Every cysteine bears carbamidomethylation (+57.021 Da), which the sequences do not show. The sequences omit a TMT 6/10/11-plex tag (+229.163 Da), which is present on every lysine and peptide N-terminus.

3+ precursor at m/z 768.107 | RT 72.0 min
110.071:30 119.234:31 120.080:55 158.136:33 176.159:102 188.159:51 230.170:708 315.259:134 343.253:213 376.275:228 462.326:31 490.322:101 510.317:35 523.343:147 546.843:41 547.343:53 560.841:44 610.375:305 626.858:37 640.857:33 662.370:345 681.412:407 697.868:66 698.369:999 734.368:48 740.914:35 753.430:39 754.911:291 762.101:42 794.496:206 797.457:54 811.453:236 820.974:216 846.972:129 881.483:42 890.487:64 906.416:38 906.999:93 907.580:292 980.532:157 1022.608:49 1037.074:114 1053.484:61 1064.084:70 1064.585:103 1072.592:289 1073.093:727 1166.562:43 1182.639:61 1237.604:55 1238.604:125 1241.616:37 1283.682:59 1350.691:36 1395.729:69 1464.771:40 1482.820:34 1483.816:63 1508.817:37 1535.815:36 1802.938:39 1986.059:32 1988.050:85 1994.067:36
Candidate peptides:
1. LFGDKTCDLLASFK [almost certain]
PTMs: only the fixed ones
Chemical formula: C97[13C]12H175N20[15N]3O28S
Backbone bonds with an ion: 13 of 13
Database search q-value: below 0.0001
Residues whose order the peaks leave open: none
Assigned peaks:
ion	m/z
imm. F	120.080
intact tag	230.170
a1+	315.259
b1+	343.253
y1+	376.275
a2+	462.326
b2+	490.322
b5++	510.317
y2+	523.343
b3+	547.343
b6++	560.841
y3+	610.375
b7++	640.857
b4+	662.370
y4+	681.412
b8++	698.369
int. DKTC	734.368
b9++	754.911
precursor-H2O+++	762.101
y5+	794.496
b10++	811.453
y10++	820.974
b11++	846.972
b12-H2O++	881.483
b12++	890.487
y12++	906.999
y6+	907.580
y13++	980.532
y7+	1022.608
y8+	1182.639
y9+	1283.682
b8+	1395.729
b9+	1508.817

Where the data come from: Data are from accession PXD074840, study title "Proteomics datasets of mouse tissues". This sample is of Mus musculus origin. The digestion used trypsin. MS2 spectra: HCD, acquired on Orbitrap Exploris 240.